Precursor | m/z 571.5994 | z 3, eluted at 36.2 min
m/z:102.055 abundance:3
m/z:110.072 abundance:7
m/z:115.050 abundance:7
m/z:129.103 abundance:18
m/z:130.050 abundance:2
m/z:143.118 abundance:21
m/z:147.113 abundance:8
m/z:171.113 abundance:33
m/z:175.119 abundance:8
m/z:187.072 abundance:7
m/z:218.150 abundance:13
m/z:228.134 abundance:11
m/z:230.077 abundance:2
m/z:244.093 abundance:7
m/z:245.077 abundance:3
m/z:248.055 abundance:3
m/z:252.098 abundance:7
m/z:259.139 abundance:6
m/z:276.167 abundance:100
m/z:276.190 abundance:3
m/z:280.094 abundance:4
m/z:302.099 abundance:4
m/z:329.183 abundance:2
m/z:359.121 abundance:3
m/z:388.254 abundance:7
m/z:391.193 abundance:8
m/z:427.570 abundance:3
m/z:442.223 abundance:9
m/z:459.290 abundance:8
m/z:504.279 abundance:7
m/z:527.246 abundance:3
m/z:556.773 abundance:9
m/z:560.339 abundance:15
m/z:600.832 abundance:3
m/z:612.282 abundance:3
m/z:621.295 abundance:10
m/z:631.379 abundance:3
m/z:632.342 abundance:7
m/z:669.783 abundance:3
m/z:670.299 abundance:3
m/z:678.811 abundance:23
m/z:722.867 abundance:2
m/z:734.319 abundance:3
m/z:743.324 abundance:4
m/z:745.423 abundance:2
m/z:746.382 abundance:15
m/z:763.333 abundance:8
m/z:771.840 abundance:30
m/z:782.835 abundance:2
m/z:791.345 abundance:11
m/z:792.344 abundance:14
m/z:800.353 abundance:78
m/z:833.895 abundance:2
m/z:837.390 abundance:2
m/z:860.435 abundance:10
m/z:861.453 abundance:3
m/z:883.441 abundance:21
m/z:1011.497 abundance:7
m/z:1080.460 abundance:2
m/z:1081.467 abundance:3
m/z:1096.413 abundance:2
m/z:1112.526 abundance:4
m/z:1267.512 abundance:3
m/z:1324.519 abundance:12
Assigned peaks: 175.119 [y1], 276.167 [y2], 391.193 [y3], 504.279 [y4], 632.342 [y5], 746.382 [y6], 883.441 [y7], 442.223 [y7²⁺], 1011.497 [y8], 1112.526 [y9], 556.773 [y9²⁺], 621.295 [y10²⁺], 678.811 [y11²⁺], 743.324 [y12²⁺], 771.840 [y13²⁺], 800.353 [y14²⁺], 171.113 [b2], 228.134 [b3], 1081.467 [b10], 259.139 [y2-NH3], 612.282 [y10-H2O²⁺], 670.299 [y11-NH3²⁺], 734.319 [y12-H2O²⁺], 763.333 [y13-NH3²⁺], 791.345 [y14-H2O²⁺], 143.118 [a2], 115.050 [internal-GG], 187.072 [internal-GE], 244.093 [internal-GGE], 245.077 [internal-ED], 302.099 [internal-GED], 359.121 [internal-GGED], 102.055 [immonium E], 110.072 [immonium H]
Match: LGGEDETQHNQLDTR
Reliability: 99%
Close rivals: -
Modified residues: none | Calculated mass: 1711.7762 Da | Precursor error: +0.1 ppm | Matched intensity: 75% | Backbone bonds with an ion: 14 of 14 | Protein: Disintegrin and metalloproteinase domain-containing protein 22 (Adam22, Q9R1V6) | Protein's organism: Mus musculus | Neutral mass: 1711.776 Da | Residues the ladder does not order: none

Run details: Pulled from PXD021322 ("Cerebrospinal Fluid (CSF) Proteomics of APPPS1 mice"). This one is from Mus musculus. Sample conditions: material: cerebrospinal fluid; time: adult. The sample was digested using trypsin. The measurements used Q Exactive as the mass spectrometer and HCD for fragmentation.